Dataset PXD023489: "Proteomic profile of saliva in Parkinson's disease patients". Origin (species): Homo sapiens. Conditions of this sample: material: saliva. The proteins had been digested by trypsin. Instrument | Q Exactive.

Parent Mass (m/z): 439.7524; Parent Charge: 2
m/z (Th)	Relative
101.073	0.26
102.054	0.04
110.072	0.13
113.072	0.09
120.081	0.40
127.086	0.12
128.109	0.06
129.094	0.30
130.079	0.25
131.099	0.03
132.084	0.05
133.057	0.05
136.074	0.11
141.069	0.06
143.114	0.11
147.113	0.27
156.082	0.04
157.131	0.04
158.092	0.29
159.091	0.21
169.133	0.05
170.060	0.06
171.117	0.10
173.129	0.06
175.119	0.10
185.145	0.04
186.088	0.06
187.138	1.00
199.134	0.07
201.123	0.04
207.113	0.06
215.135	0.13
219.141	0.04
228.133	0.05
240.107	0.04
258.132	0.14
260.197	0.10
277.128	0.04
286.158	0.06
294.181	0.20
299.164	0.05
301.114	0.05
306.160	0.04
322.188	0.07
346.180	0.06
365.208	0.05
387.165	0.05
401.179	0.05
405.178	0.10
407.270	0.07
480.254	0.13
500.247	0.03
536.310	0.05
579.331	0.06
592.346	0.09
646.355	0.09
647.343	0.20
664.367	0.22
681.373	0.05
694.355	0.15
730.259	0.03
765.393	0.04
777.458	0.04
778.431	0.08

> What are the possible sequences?
TLQEFLK
Match confidence: high

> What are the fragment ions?
102.05 Imm-E, 120.08 Imm-F, 147.11 y1, 260.20 y2, 387.17 int QEF-H2O, 405.18 int QEF, 407.27 y3, 536.31 y4, 646.36 y5-H2O, 647.34 y5-NH3, 664.37 y5, 777.46 y6

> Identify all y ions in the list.
y1, y2, y3, y4, y5 and y6.

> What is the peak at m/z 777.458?
At m/z 777.458: y6, corresponding to the last 6 residues (LQEFLK), charge 1+.

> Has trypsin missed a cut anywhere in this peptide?
Missed cleavages: none.